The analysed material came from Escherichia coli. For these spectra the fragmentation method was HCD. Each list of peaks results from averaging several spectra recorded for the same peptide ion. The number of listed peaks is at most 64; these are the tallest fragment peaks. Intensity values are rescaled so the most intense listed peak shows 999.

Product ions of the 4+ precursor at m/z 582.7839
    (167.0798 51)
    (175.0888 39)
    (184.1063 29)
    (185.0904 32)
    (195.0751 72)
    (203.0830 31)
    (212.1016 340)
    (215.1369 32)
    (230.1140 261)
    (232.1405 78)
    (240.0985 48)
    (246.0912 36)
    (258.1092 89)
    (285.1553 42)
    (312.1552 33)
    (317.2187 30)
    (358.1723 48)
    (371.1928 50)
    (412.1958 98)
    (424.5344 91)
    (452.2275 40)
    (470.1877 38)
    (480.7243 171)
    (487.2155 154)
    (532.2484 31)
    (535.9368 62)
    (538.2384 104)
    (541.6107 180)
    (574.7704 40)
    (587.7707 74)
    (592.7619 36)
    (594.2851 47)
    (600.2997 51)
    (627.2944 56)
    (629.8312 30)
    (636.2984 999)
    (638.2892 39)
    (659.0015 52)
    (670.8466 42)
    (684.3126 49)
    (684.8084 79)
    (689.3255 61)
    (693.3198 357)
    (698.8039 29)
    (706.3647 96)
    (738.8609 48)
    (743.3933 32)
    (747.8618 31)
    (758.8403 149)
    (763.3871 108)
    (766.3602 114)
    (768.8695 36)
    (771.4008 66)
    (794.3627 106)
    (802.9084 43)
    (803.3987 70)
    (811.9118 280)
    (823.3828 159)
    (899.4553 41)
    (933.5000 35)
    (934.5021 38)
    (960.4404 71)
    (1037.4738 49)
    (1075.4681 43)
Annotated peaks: y3 317.2187; y7 771.4008; y8 899.4553; b2 230.1140; b3 358.1723; b4 487.2155; b5 600.2997; b2-H2O 212.1016; b4-NH3 470.1877; b7-NH3 794.3627
Candidate peptides:
#1 TQQEIPNAET(+42.01)M(+15.99)KQTESHAVK, probability 0.90
PTMs: acetylation on T10 and oxidation on M11
Molecular formula: C96H158N28O37S
Calculated monoisotopic mass: 2327.1063 Da
Share of listed intensity explained: 19%
Cleavages seen: 7 of 19
Taxon: Escherichia coli